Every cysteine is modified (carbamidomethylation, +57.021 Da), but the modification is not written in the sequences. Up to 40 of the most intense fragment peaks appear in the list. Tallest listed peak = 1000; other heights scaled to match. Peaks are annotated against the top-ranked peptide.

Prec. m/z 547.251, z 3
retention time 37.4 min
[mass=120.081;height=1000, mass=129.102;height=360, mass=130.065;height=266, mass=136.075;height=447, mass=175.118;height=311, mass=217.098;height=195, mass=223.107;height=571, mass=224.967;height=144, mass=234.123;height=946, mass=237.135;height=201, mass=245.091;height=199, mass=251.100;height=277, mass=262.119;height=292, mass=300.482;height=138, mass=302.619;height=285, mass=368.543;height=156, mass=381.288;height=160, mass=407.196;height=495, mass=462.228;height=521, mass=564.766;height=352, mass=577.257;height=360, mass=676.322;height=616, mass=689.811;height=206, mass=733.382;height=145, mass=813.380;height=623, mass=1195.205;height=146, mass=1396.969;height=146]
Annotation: 175.118 y1 +R; 462.228 y4 +GTE; 577.257 y5 +D; 676.322 y6 +V; 813.380 y7 +H; 407.196 y7^2; 564.766 y10^2 +TDV; 689.811 y12^2 +SY; 262.119 b2 +NF; 223.107 y4-NH3^2; 245.091 b2-NH3; 234.123 a2; 237.135 int. VH; 251.100 int. SY; 120.081 Imm-F; 136.075 Imm-Y
Candidate: NFSYTDVHVDGTER
Chance of being right: 99%
Modifications: none
Molecular formula: C70H102N20O26
Theoretical neutral mass: 1638.7274 Da
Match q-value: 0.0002
Protein's organism: Aspergillus brasiliensis
Observed mass: 1638.731 Da

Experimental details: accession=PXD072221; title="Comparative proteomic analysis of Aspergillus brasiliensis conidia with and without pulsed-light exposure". Material from Aspergillus brasiliensis CBS 101740 was analysed. Proteins briefly migrated in SDS-PAGE, excised as a single band, cysteines alkylated, trypsin digested; label-free LC-MS/MS on a Q Exactive HF. Recorded for this sample: strain: CBS 101740; material: conidia; treatment: pulsed light; dose: 1.24 J/cm2. The protease used was trypsin. Run on Q Exactive HF.